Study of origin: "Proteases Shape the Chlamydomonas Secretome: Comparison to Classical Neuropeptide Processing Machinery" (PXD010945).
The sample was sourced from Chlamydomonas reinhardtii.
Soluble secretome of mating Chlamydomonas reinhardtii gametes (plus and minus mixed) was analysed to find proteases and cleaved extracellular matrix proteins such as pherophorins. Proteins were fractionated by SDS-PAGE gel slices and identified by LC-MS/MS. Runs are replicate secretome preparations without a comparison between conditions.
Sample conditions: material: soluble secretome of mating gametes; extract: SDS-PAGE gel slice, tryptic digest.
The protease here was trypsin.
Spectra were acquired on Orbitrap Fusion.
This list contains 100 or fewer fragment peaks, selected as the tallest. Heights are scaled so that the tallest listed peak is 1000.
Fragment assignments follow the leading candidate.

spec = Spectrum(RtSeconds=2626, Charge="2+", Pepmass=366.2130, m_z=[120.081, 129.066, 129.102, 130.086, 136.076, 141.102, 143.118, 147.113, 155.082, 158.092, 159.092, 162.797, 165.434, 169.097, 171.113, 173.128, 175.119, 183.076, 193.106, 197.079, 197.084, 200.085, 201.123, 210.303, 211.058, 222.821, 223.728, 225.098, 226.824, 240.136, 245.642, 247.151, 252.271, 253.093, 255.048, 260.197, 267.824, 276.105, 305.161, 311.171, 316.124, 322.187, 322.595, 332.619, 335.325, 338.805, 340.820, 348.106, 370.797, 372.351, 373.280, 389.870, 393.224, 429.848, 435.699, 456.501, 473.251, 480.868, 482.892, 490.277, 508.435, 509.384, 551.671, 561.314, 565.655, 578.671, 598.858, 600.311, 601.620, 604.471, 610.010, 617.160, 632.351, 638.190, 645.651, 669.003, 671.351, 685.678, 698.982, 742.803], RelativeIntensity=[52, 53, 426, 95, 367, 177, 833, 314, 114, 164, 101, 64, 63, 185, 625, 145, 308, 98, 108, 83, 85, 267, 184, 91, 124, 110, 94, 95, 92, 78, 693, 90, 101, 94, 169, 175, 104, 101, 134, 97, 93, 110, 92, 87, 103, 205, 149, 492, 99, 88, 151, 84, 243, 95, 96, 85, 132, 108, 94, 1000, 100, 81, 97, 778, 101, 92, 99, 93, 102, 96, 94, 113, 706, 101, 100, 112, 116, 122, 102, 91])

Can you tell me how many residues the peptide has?
Peptide length = 7 residues.

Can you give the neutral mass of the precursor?
In daltons, 730.411, from (m/z − 1.00728) × 2.

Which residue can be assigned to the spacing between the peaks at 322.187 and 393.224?
A residue mass of 71.037, that of alanine (A), matches the observed gap of 71.037.

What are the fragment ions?
175.119,y1
322.187,y2
393.224,y3
490.277,y4
245.642,y4^2+
561.314,y5
632.351,y6
171.113,b2
158.092,y1-NH3
305.161,y2-NH3
473.251,y4-NH3
143.118,a2
141.102,internal AP-CO
169.097,internal AP
240.136,internal AAP
311.171,internal AAPA
120.081,imm. F

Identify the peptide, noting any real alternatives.
1) VAAPAFR	99%